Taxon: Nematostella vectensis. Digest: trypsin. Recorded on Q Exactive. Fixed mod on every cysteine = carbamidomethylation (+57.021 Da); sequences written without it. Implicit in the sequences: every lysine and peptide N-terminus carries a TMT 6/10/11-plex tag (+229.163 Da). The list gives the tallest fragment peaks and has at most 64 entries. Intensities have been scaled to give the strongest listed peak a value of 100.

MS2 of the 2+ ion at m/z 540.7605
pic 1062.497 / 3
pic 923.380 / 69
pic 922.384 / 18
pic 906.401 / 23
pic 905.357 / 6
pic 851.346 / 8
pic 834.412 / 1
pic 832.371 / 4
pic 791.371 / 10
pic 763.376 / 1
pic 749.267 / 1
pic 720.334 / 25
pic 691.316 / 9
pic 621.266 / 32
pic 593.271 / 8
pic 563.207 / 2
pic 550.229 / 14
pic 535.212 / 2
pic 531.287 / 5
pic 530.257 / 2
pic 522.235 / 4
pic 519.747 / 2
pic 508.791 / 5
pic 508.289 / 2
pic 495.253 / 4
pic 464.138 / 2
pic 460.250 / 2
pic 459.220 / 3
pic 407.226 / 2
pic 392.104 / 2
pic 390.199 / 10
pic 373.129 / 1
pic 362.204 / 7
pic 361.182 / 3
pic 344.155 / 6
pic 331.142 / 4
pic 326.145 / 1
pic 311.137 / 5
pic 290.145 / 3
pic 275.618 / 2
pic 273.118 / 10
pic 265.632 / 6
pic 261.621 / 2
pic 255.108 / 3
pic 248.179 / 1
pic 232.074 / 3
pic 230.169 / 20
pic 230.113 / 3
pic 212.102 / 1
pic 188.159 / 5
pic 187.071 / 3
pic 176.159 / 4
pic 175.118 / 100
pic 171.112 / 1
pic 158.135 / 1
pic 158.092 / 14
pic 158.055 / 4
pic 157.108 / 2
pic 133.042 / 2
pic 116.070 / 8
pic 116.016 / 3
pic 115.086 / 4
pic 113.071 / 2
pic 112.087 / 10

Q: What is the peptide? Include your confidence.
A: CCAVADR, probability 0.99

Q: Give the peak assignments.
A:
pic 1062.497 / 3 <unassigned>
pic 923.380 / 69 <unassigned>
pic 922.384 / 18 <unassigned>
pic 906.401 / 23 <b(6)>
pic 905.357 / 6 <unassigned>
pic 851.346 / 8 <unassigned>
pic 834.412 / 1 <unassigned>
pic 832.371 / 4 <unassigned>
pic 791.371 / 10 <b(5)>
pic 763.376 / 1 <a(5)>
pic 749.267 / 1 <unassigned>
pic 720.334 / 25 <b(4)>
pic 691.316 / 9 <y(6)>
pic 621.266 / 32 <b(3)>
pic 593.271 / 8 <a(3)>
pic 563.207 / 2 <unassigned>
pic 550.229 / 14 <b(2)>
pic 535.212 / 2 <unassigned>
pic 531.287 / 5 <y(5)>
pic 530.257 / 2 <unassigned>
pic 522.235 / 4 <a(2)>
pic 519.747 / 2 <unassigned>
pic 508.791 / 5 <unassigned>
pic 508.289 / 2 <unassigned>
pic 495.253 / 4 <unassigned>
pic 464.138 / 2 <unassigned>
pic 460.250 / 2 <y(4)>
pic 459.220 / 3 <unassigned>
pic 407.226 / 2 <unassigned>
pic 392.104 / 2 <unassigned>
pic 390.199 / 10 <b(1)>
pic 373.129 / 1 <unassigned>
pic 362.204 / 7 <a(1)>
pic 361.182 / 3 <y(3)>
pic 344.155 / 6 <y(3)-17>
pic 331.142 / 4 <internal-CAV>
pic 326.145 / 1 <unassigned>
pic 311.137 / 5 <unassigned>
pic 290.145 / 3 <y(2)>
pic 275.618 / 2 <unassigned>
pic 273.118 / 10 <y(2)-17>
pic 265.632 / 6 <unassigned>
pic 261.621 / 2 <unassigned>
pic 255.108 / 3 <unassigned>
pic 248.179 / 1 <unassigned>
pic 232.074 / 3 <internal-CA>
pic 230.169 / 20 <whole tag>
pic 230.113 / 3 <unassigned>
pic 212.102 / 1 <unassigned>
pic 188.159 / 5 <unassigned>
pic 187.071 / 3 <internal-AD>
pic 176.159 / 4 <unassigned>
pic 175.118 / 100 <y(1)>
pic 171.112 / 1 <internal-AV>
pic 158.135 / 1 <unassigned>
pic 158.092 / 14 <y(1)-17>
pic 158.055 / 4 <unassigned>
pic 157.108 / 2 <y(1)-18>
pic 133.042 / 2 <imm. C(cam)>
pic 116.070 / 8 <unassigned>
pic 116.016 / 3 <unassigned>
pic 115.086 / 4 <unassigned>
pic 113.071 / 2 <unassigned>
pic 112.087 / 10 <imm. R-17>

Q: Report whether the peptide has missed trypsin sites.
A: No missed sites.

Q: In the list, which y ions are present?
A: y1, y2, y3, y4, y5 and y6.

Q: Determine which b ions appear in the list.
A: b1, b2, b3, b4, b5 and b6.

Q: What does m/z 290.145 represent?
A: The identity of the m/z 290.145 peak is y(2): the last 2 residues (DR), charge 1+.